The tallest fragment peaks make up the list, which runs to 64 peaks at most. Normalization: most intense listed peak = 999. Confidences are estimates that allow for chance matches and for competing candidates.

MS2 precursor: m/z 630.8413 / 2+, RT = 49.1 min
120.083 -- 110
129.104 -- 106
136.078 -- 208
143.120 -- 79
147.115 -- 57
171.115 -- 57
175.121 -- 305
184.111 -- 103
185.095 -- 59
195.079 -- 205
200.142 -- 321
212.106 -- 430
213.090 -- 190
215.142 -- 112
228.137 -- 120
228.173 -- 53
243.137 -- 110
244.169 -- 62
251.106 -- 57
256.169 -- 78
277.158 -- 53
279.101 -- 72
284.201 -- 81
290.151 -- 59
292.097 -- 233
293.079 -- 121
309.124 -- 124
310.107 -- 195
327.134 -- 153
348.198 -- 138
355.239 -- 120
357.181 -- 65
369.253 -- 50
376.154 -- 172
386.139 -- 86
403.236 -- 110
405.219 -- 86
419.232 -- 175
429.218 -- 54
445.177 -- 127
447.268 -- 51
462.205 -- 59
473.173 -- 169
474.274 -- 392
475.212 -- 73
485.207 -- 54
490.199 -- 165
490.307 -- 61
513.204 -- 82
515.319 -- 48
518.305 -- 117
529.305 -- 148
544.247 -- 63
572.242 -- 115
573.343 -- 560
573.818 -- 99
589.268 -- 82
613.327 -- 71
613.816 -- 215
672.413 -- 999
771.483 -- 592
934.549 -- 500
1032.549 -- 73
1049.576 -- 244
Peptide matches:
1. NPDYVVVALDR (0.99)
Formula: C56H89N15O18
Calculated mass: 1259.6510 Da
Matched intensity: 67%
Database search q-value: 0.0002
Peak labels: 136.078 is imm. Y | 143.120 is internal VA-CO | 171.115 is internal VA | 175.121 is y1 | 184.111 is a2 | 185.095 is internal PD-CO | 195.079 is b2-NH3 | 212.106 is b2 | 213.090 is internal PD | 251.106 is internal DY-CO | 279.101 is internal DY | 284.201 is internal VAL | 290.151 is y2 | 309.124 is b3-H2O | 310.107 is b3-NH3 | 327.134 is b3 | 369.253 is internal VVVA | 376.154 is internal PDY | 403.236 is y3 | 462.205 is a4 | 473.173 is b4-NH3 | 474.274 is y4 | 490.199 is b4 | 572.242 is b5-NH3 | 573.343 is y5 | 573.818 is y10(2+) | 589.268 is b5 | 672.413 is y6 | 771.483 is y7 | 934.549 is y8 | 1032.549 is y9-NH3 | 1049.576 is y9

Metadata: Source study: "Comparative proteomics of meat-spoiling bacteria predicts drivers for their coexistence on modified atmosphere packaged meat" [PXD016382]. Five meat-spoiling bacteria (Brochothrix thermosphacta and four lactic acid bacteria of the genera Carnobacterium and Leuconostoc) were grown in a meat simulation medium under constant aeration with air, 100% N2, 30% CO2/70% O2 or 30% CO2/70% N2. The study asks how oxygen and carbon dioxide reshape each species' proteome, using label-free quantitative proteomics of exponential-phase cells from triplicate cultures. The sample: material: bacterial cells; medium: meat simulation medium; time: exponential growth phase. Peptides were generated by digestion with trypsin. Run on Q Exactive HF-X, fragmented with HCD.